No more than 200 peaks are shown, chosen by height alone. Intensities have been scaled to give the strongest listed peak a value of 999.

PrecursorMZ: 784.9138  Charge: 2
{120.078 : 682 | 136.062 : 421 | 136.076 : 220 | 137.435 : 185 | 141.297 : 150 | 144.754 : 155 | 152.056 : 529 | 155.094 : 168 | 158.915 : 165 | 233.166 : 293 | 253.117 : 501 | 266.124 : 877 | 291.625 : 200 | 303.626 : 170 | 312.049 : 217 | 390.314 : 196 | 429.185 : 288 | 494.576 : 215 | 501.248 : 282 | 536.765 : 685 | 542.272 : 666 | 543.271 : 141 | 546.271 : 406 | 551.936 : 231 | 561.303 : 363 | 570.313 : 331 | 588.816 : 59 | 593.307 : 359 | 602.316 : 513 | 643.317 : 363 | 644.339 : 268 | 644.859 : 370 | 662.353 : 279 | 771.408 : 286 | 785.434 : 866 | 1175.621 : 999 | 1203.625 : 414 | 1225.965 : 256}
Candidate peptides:
1. HQYITKM[+15.9949]TAIIFS: 0.99
Modifications: oxidation on M7; Formula: C72H113N17O20S; Calculated monoisotopic mass: 1567.8069 Da; Precursor error: +3.9 ppm; Residues the ladder does not order: H1-Q2, M7-I10, F12-S13
Annotated peaks:
imm. F: 120.078
imm. Y: 136.076
y2: 253.117
b2: 266.124
b3: 429.185
b8-H2O^2: 501.248
b9-H2O^2: 536.765
b4: 542.272
b4 isotope: 543.271
b10-H2O^2: 593.307
b10^2: 602.316
b5: 643.317
b6: 771.408
a10: 1175.621
b10: 1203.625

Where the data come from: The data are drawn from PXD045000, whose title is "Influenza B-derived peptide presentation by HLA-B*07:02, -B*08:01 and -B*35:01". Biological source: Homo sapiens. Peptides analyzed as is, no protease digest. These spectra were measured on Q Exactive.